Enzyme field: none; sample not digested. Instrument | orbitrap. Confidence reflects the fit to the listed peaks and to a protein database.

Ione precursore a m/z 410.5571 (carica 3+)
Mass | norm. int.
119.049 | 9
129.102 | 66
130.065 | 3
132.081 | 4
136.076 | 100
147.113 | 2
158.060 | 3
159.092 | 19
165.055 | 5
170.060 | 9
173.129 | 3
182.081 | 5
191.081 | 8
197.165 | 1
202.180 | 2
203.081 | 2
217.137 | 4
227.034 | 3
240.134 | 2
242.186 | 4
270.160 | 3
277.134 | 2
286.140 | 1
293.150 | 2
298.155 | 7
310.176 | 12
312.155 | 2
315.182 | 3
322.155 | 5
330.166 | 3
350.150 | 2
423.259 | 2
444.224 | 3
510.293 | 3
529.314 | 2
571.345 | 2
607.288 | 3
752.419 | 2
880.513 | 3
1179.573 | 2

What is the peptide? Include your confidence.
YWKELSLKY - almost certain, 99%

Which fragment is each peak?
136.076: immonium Y | 159.092: immonium W | 182.081: y1 | 242.186: int LK | 293.150: y2-NH3 | 310.176: y2 | 312.155: int ELS-H2O | 315.182: int WK | 322.155: a2 | 330.166: int ELS | 350.150: b2 | 423.259: y3 | 444.224: int WKE | 510.293: y4 | 607.288: b4 | 752.419: y6 | 880.513: y7

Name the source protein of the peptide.
Nuclear distribution protein nudE-like 1 (NDEL1, Q9GZM8), residues 18 to 26.